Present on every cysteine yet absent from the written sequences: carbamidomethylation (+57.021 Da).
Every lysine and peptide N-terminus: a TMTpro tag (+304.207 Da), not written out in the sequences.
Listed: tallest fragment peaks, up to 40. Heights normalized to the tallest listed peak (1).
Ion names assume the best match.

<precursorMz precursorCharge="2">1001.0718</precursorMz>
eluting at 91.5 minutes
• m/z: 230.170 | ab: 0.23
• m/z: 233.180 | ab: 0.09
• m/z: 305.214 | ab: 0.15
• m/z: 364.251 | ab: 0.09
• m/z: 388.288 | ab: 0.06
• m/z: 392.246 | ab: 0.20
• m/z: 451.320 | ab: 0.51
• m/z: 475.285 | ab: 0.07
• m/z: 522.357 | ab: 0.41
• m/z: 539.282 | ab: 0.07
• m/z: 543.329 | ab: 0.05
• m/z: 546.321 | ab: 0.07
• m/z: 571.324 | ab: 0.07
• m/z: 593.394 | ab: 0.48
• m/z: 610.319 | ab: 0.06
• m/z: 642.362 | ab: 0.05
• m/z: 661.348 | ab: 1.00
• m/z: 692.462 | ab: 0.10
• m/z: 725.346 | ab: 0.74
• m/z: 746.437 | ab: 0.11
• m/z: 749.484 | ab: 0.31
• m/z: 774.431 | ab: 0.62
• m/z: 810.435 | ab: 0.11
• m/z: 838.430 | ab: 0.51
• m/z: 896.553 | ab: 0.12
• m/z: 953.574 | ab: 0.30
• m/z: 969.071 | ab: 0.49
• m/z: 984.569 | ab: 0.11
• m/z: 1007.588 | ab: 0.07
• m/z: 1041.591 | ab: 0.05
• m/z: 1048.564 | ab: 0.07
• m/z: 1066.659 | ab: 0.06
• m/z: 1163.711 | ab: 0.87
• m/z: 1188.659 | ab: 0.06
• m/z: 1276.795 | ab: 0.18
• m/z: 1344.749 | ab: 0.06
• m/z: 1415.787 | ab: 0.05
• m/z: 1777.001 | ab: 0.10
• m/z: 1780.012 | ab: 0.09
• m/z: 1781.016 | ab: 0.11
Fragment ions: 451.320 [y1 +K], 522.357 [y2 +A], 593.394 [y3 +A], 692.462 [y4 +V], 749.484 [y5 +G], 896.553 [y6 +F], 953.574 [y7 +G], 1066.659 [y8 +L], 1163.711 [y9 +P], 1276.795 [y10 +I], 392.246 [b1 +S], 539.282 [b2 +M[Oxidation]], 610.319 [b3 +A], 725.346 [b4 +D], 838.430 [b5 +I], 1048.564 [b7 +PL], 475.285 [b2-CH4SO], 546.321 [b3-CH4SO], 661.348 [b4-CH4SO], 774.431 [b5-CH4SO], 984.569 [b7-CH4SO], 1041.591 [b8-CH4SO], 1188.659 [b9-CH4SO], 1344.749 [b11-CH4SO], 1415.787 [b12-CH4SO], 364.251 [a1], 810.435 [a5], 969.071 [parent-CH4SO++], 571.324 [internal PLGFGV], 305.214 [whole tag]
Peptide matches:
1. SM[Oxidation]ADIPLGFGVAAK	99%
Modified residues: oxidation on M2
Backbone bonds with an ion: 13 of 13
Organism: Homo sapiens
Measured neutral mass: 2000.129 Da
Order not shown by the fragments: none

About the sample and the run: The sample: organism: Homo sapiens; influenza A virus; strain: A549; material: cells; fraction: F13. The peptides come from proteins digested with trypsin. Fragment ions were generated by HCD.